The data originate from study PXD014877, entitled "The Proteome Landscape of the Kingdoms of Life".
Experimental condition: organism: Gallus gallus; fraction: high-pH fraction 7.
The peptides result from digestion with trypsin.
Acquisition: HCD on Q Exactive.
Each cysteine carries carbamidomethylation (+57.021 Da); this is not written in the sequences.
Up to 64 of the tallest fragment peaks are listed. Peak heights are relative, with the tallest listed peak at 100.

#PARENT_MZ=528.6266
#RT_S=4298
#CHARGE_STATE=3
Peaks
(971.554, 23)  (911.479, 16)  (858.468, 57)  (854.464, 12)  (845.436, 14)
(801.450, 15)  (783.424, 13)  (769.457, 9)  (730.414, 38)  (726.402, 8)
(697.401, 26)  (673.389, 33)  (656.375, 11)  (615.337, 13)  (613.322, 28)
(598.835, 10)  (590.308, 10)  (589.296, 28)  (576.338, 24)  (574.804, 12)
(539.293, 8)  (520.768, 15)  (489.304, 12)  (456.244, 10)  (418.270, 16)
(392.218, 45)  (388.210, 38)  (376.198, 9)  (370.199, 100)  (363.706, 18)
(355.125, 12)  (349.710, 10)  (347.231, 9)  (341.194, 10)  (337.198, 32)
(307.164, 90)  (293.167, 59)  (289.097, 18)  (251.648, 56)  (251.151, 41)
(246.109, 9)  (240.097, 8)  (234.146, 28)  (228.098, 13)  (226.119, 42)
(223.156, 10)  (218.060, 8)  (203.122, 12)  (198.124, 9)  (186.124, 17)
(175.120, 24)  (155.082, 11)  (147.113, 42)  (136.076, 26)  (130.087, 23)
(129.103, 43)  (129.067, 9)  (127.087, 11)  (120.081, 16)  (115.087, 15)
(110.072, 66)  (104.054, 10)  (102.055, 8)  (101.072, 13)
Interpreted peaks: 147.113 (y(1)+); 234.146 (y(2)+); 347.231 (y(3)+); 418.270 (y(4)+); 489.304 (y(5)+); 576.338 (y(6)+); 673.389 (y(7)+); 337.198 (y(7)++); 730.414 (y(8)+); 801.450 (y(9)+); 858.468 (y(10)+); 971.554 (y(11)+); 598.835 (y(13)++); 251.151 (b(2)+); 388.210 (b(3)+); 613.322 (b(5)+); 307.164 (b(5)++); 726.402 (b(6)+); 363.706 (b(6)++); 783.424 (b(7)+); 392.218 (b(7)++); 854.464 (b(8)+); 911.479 (b(9)+); 456.244 (b(9)++); 129.103 (y(1)-H2O+); 130.087 (y(1)-NH3+); 370.199 (b(3)-H2O+); 574.804 (b(12)-H2O++); 223.156 (a(2)+); 127.087 (internal-GP-CO); 129.067 (internal-GA); 155.082 (internal-GP); 198.124 (internal-PQ-CO); 226.119 (internal-PQ); 101.072 (Q immonium); 110.072 (H immonium)
Sequence: HLHPQLGAGPSAALSK [99%]
Elemental formula: C70H114N22O20
Monoisotopic mass: 1582.8580 Da
Share of listed intensity explained: 68%
Bond coverage: 13 of 15
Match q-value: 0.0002
Source protein: Cyclin T1 (CCNT1, A0A8V0ZR75)
Order taken from the database: H1-L2, P4-Q5